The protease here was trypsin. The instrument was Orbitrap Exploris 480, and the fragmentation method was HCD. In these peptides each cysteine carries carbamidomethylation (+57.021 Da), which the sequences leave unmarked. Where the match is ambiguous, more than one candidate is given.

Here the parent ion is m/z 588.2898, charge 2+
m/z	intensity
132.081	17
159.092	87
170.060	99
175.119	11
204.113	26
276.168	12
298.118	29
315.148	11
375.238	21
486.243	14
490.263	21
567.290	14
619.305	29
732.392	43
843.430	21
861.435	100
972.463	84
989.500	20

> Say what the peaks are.
y_1 (175.119), y_2 (276.168), y_3 (375.238), y_4 (490.263), y_5 (619.305), y_6 (732.392), y_7 (861.435), y_8 (989.500), b_2 (315.148), y_7-H2O (843.430), y_8-NH3 (972.463), y_8-H2O++ (486.243), b_2-NH3 (298.118), imm(W) (159.092)

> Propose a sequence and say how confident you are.
  WQELEDVTR: 99%

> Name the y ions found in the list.
y1, y2, y3, y4, y5, y6, y7 and y8.